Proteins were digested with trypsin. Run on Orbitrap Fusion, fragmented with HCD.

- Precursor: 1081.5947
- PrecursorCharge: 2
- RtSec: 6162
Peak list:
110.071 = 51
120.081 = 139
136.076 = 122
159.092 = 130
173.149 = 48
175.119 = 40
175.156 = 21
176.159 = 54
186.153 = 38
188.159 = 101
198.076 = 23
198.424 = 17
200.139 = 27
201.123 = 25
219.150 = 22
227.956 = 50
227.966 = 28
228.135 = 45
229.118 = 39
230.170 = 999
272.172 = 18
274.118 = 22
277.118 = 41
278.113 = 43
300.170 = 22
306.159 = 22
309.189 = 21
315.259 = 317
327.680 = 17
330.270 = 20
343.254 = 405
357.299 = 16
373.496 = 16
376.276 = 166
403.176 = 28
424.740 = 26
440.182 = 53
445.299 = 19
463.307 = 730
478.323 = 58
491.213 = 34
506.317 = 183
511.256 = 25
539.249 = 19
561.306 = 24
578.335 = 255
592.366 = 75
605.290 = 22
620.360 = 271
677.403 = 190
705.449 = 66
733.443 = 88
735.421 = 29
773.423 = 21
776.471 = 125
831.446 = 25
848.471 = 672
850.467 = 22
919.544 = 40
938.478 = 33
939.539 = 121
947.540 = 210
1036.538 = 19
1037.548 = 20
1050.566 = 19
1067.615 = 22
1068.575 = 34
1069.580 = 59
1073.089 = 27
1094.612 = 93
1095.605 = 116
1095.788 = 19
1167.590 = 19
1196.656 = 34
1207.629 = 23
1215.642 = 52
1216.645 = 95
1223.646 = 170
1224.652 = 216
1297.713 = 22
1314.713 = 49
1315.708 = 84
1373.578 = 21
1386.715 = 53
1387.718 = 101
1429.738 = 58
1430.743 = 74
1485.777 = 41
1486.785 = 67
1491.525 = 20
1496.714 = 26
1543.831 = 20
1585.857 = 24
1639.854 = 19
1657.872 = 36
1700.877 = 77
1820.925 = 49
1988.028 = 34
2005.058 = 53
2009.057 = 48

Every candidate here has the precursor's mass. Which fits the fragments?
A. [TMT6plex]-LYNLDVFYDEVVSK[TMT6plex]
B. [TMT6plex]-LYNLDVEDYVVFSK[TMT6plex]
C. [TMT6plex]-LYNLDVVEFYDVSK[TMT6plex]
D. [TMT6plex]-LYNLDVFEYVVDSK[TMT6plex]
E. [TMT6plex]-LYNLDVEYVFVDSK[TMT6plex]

Final answer: D, [TMT6plex]-LYNLDVFEYVVDSK[TMT6plex]. How many b and y ions match? 13 for A, 11 for B, 13 for C, 20 for D and 14 for E.

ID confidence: high
What each peak is: 376.276 [y1]; 463.307 [y2]; 578.335 [y3]; 677.403 [y4]; 776.471 [y5]; 939.539 [y6]; 1068.575 [y7]; 1215.642 [y8]; 1314.713 [y9]; 1429.738 [y10]; 343.254 [b1]; 506.317 [b2]; 620.360 [b3]; 733.443 [b4]; 848.471 [b5]; 947.540 [b6]; 1094.612 [b7]; 1223.646 [b8]; 1386.715 [b9]; 1485.777 [b10]; 445.299 [y2-18]; 561.306 [y3-17]; 1050.566 [y7-18]; 1639.854 [y12-17]; 831.446 [b5-17]; 315.259 [a1]; 478.323 [a2]; 592.366 [a3]; 705.449 [a4]; 919.544 [a6]; 200.139 [int NL-28]; 201.123 [int LD-28]; 228.135 [int NL]; 229.118 [int LD]; 277.118 [int FE]; 278.113 [int YN]; 440.182 [int FEY]; 491.213 [int DVFE]; 539.249 [int VFEY]; 120.081 [imm. F]; 136.076 [imm. Y]; 230.170 [whole tag]; 1224.652 [b8 isotope]; 1430.743 [y10 isotope]; 1486.785 [b10 isotope]